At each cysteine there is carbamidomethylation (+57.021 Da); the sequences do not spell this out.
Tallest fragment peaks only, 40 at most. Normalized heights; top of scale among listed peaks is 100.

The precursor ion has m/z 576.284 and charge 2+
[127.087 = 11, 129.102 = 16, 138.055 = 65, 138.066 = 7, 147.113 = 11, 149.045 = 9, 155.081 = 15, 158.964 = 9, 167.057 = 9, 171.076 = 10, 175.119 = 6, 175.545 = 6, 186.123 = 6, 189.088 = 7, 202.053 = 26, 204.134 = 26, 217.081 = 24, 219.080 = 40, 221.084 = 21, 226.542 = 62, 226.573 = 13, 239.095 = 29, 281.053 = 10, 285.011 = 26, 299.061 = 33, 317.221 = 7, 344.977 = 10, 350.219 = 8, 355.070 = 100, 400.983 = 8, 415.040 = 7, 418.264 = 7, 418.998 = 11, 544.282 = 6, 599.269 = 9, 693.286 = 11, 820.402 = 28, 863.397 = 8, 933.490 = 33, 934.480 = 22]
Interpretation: AM(ox)LGSEETIGK
Posterior probability: 0.99
Other possibilities: -
Theoretical neutral mass: 1150.5540 Da; Matched intensity: 25%; Backbone bonds with an ion: 6 of 10; Source protein: Carboxylic ester hydrolase (FOMPIDRAFT_147026, S8FFC3); Location: 251-261
Peak annotations: 129.10: y1-H2O | 147.11: y1 | 155.08: b2-CH4SO | 186.12: y2-H2O | 204.13: y2 | 219.08: b2 | 317.22: y3 | 418.26: y4 | 544.28: p-CH4SO++ | 820.40: y8 | 933.49: y9

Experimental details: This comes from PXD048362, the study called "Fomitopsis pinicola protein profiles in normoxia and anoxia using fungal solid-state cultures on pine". Biological source: Fomitopsis pinicola. Digestion enzyme: trypsin. Acquisition instrument: Orbitrap Exploris 480.